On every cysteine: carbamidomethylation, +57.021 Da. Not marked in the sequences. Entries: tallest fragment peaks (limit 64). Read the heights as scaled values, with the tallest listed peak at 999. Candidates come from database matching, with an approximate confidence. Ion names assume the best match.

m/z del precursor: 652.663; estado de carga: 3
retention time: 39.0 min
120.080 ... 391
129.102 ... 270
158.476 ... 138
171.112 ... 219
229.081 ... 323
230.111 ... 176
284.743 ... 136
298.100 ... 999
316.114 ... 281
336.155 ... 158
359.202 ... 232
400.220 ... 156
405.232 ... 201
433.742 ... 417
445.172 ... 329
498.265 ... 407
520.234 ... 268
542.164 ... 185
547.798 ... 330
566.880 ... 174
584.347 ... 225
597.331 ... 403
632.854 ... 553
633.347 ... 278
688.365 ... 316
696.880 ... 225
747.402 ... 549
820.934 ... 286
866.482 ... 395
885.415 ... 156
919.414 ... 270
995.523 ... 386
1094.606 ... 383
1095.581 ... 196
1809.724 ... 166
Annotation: 359.202 = y3, 584.347 = y5, 405.232 = y7^2, 866.482 = y8, 433.742 = y8^2, 995.523 = y9, 498.265 = y9^2, 547.798 = y10^2, 597.331 = y11^2, 632.854 = y12^2, 696.880 = y13^2, 747.402 = y14^2, 820.934 = y15^2, 229.081 = b2, 316.114 = b3, 688.365 = y13-NH3^2, 298.100 = b3-H2O, 445.172 = b4-H2O, 171.112 = internal-AV, 230.111 = internal-TQ, 336.155 = internal-SFT, 400.220 = internal-TQAV, 120.080 = F immonium
Interpretation: [+42.0106]-GESFTQAVVEGPQPKPSR
Confidence in the match: 0.99
Close rivals: nothing close
Calculated mass: 1954.9749 Da | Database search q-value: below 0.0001 | Source protein: Flocculation protein FLO11 (tsct-2, A0A7R9SUI8) | Position in protein: 2-19 | Species: Caenorhabditis elegans | Observed mass: 1954.967 Da | Order taken from the database: G1-E2, P12-Q13, P14-K15, P16-R18

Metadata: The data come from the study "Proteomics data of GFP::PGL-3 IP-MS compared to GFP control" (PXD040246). The sample under study is from Caenorhabditis elegans. Sample conditions: material: embryos; treatment: heat stress (26 °C); extract: GFP-Trap immunoprecipitation. The enzyme used for digestion was trypsin. Measured on Orbitrap Exploris 480 (HCD).